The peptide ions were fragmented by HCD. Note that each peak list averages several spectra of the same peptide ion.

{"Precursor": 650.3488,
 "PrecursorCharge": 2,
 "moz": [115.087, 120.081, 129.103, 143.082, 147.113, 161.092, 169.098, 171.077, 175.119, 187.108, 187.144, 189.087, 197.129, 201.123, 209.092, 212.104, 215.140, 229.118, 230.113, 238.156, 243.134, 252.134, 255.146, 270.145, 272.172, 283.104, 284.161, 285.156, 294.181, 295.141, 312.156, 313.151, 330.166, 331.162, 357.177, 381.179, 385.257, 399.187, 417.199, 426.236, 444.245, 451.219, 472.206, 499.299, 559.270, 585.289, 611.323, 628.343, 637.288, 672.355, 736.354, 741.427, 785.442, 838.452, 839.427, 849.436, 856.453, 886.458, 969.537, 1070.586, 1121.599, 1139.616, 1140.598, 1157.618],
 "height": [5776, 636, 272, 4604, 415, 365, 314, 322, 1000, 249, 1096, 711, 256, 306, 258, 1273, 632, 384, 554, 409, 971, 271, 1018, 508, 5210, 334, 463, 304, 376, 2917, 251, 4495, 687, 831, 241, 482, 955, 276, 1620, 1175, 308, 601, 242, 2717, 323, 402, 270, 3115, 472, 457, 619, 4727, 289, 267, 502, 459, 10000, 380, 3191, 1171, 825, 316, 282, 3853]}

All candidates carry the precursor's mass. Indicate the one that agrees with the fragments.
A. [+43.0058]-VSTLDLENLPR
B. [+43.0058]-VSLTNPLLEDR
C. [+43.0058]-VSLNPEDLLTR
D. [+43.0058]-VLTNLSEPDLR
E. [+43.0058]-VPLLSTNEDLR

A, which is [+43.0058]-VSTLDLENLPR.

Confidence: 99%
Peak labels: 175.12 -> y_1 | 272.17 -> y_2 | 385.26 -> y_3 | 499.30 -> y_4 | 628.34 -> y_5 | 741.43 -> y_6 | 856.45 -> y_7 | 969.54 -> y_8 | 1070.59 -> y_9 | 1157.62 -> y_10 | 143.08 -> b_1 | 230.11 -> b_2 | 331.16 -> b_3 | 444.25 -> b_4 | 559.27 -> b_5 | 672.36 -> b_6 | 255.15 -> y_2-NH3 | 839.43 -> y_7-NH3 | 1139.62 -> y_10-H2O | 1140.60 -> y_10-NH3 | 212.10 -> b_2-H2O | 313.15 -> b_3-H2O | 426.24 -> b_4-H2O | 115.09 -> a_1 | 161.09 -> int. ST-CO | 171.08 -> int. ST-H2O | 187.14 -> int. TL-CO | 189.09 -> int. ST | 197.13 -> int. TL-H2O | 201.12 -> int. LD-CO | 215.14 -> int. TL | 229.12 -> int. LD | 243.13 -> int. LE | 312.16 -> int. TLD-H2O | 330.17 -> int. TLD | 357.18 -> int. LEN | 417.20 -> int. STLD | 472.21 -> int. DLEN